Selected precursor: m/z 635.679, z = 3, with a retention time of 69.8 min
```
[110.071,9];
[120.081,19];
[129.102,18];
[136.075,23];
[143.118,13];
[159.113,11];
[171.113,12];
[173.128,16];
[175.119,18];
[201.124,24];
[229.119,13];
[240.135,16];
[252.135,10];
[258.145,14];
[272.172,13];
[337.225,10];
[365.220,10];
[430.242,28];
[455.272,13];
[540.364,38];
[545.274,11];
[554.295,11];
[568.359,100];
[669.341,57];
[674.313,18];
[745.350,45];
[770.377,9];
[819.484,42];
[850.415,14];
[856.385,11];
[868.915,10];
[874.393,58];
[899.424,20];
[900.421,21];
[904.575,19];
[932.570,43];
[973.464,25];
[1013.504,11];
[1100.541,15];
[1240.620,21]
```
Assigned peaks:
175.119,y1
272.172,y2
430.242,y4
545.274,y5
674.313,y6
745.350,y7
874.393,y8
973.464,y9
1240.620,y12
669.341,y13(2+)
455.272,b5
568.359,b6
819.484,b9
932.570,b10
856.385,y8-18
540.364,a6
904.575,a10
143.118,internal GL-28
171.113,internal GL
201.124,internal VE-28
229.119,internal VE
252.135,internal PPG
365.220,internal IPPG
Peptide call: RAGGLIPPGLVEAEDSAPR (near certain)
Mods: none
Calculated monoisotopic mass: 1904.0116 Da
Explained intensity: 72%
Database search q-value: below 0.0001
Order taken from the database: R1-L5, P8-G9, S16-A17

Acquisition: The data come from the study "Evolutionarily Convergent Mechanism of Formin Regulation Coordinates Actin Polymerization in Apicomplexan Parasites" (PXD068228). The sample was sourced from Toxoplasma gondii ME49. Enzymatic digestion was performed using trypsin. Analysis was carried out on Orbitrap Eclipse.